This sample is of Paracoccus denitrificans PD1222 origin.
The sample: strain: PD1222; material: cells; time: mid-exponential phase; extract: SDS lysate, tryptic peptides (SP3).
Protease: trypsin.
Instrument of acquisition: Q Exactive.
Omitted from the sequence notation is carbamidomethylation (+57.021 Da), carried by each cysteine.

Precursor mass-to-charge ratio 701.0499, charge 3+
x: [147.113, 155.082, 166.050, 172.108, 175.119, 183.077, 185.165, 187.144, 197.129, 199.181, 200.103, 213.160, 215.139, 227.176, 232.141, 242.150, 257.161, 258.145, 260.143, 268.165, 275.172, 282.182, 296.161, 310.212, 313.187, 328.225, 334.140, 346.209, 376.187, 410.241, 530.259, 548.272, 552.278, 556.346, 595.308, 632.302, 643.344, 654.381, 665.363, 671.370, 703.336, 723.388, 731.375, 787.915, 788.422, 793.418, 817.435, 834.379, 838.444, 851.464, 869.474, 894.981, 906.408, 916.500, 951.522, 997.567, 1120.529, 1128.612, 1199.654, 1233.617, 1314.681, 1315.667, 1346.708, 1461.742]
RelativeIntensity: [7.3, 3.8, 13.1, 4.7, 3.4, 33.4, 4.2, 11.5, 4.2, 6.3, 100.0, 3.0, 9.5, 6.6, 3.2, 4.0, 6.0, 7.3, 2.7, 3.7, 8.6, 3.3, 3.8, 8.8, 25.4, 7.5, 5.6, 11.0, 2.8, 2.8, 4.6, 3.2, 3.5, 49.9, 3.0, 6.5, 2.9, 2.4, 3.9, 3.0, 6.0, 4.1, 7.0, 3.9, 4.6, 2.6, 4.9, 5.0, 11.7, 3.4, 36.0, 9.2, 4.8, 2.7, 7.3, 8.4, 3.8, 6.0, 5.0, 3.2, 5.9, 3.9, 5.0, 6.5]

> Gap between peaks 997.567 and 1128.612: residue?
gap=131.045; residue=methionine (M); residue mass=131.040

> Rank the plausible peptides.
AQLLTIFDAMKPTDPLAQK
Confidence: 0.99

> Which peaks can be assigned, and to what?
- y1, 147.113
- y2, 275.172
- y3, 346.209
- y5, 556.346
- y6, 671.370
- y8, 869.474
- y9, 997.567
- y10, 1128.612
- y11, 1199.654
- y12, 1314.681
- y13, 1461.742
- y13 2+, 731.375
- y14 2+, 787.915
- y15 2+, 838.444
- y16 2+, 894.981
- y17 2+, 951.522
- b2, 200.103
- b3, 313.187
- b12 2+, 665.363
- y2-H2O, 257.161
- y2-NH3, 258.145
- y8-H2O, 851.464
- b2-NH3, 183.077
- b3-NH3, 296.161
- a2, 172.108
- internal-LT-CO, 187.144
- internal-LT-H2O, 197.129
- internal-LL-CO, 199.181
- internal-LT, 215.139
- internal-LL, 227.176
- internal-QL, 242.150
- internal-MK, 260.143
- internal-PLA, 282.182
- internal-LLT-H2O, 310.212
- internal-LLT, 328.225
- internal-FDA, 334.140
- internal-IFD, 376.187
- internal-PLAQ, 410.241
- internal-PTDPLA, 595.308
- y14 2+ M+1, 788.422

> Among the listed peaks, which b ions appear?
b2, b3 and b12.

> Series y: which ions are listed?
y1, y2, y3, y5, y6, y8, y9, y10, y11, y12, y13, y14, y15, y16 and y17.